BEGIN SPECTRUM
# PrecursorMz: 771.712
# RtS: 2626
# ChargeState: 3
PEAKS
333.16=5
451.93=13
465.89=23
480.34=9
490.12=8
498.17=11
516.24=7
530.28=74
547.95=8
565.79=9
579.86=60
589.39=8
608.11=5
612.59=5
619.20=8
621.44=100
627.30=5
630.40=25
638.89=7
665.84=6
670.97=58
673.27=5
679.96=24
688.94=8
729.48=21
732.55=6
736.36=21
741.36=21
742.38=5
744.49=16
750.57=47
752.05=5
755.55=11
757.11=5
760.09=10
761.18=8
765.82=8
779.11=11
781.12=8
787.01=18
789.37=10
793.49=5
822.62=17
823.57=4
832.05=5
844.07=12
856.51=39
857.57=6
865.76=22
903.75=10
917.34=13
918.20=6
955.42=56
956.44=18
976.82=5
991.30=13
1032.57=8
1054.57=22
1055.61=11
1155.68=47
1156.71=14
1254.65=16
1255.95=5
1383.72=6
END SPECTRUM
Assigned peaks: 333.16 y3 +TGR; 480.34 y4 +F; 627.30 y5 +F; 741.36 y6 +N; 856.51 y7 +D; 955.42 y8 +V; 1054.57 y9 +V; 1155.68 y10 +T; 1254.65 y11 +V; 1383.72 y12 +E; 789.37 y14++ +GH; 621.44 b3 +[TMT6plex]-LM[Oxidation]M; 736.36 b4 +D; 793.49 b5 +G; 465.89 b6++ +H; 530.28 b7++ +E; 579.86 b8++ +V; 630.40 b9++ +T; 679.96 b10++ +V; 729.48 b11++ +V; 787.01 b12++ +D; 844.07 b13++ +N; 917.34 b14++ +F; 991.30 b15++ +F; 752.05 y13-H2O++; 670.97 b10-H2O++; 1032.57 b16-H2O++; 765.82 precursor-H2O+++; 742.38 y6 isotope; 857.57 y7 isotope; 956.44 y8 isotope; 1055.61 y9 isotope; 1156.71 y10 isotope
Proposed sequence: [TMT6plex]-LM[Oxidation]MDGHEVTVVDNFFTGR, probability 70%; [TMT6plex]-LMM[Oxidation]DGHEVTVVDNFFTGR, probability 25%
The fragments leave the site open.
Species: Homo sapiens
Measured neutral mass: 2312.114 Da

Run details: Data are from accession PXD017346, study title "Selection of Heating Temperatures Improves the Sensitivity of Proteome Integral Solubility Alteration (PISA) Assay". Biological source: Homo sapiens. Conditions of this sample: material: cell line lysate. enzyme=trypsin. For these measurements the instrument was Orbitrap Fusion and fragmentation was done by CID. Expect fragment mass errors of up to 0.5 m/z.